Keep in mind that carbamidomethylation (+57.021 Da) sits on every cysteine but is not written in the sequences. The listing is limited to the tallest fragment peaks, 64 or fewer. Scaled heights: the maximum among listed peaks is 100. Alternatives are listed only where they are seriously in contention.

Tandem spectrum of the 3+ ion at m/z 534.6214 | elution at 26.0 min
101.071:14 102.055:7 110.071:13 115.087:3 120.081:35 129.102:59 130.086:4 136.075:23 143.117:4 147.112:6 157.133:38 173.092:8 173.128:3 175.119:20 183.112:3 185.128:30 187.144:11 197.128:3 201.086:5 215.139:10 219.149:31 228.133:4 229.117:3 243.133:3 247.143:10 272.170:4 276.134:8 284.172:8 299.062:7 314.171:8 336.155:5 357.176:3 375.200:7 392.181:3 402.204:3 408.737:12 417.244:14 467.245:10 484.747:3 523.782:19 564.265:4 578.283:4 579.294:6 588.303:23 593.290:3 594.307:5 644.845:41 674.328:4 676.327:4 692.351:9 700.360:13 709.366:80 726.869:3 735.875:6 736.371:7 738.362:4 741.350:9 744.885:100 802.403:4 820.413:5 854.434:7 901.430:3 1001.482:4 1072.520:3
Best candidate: IAELETEKRDLER
Probability: 0.99
Mods: none
Explained intensity: 56%
Bonds covered: 8 of 12
Organism: Homo sapiens
Neutral mass: 1600.842 Da
Order not shown by the fragments: T6-E7, K8-D10, L11-E12
Annotated peaks:
175.119 y(1)
417.244 y(3)
408.737 y(6) 2+
523.782 y(8) 2+
588.303 y(9) 2+
644.845 y(10) 2+
709.366 y(11) 2+
744.885 y(12) 2+
185.128 b(2)
314.171 b(3)
579.294 y(9)-H2O 2+
700.360 y(11)-H2O 2+
735.875 y(12)-H2O 2+
736.371 y(12)-NH3 2+
157.133 a(2)
173.092 AE-CO internal
201.086 AE internal
215.139 EL-CO internal
229.117 DL internal
243.133 EL internal
102.055 E immonium

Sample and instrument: Material from Homo sapiens was analysed. Experimental condition: material: ejaculated spermatozoa. The digest was prepared with trypsin. Fragmentation was done with HCD.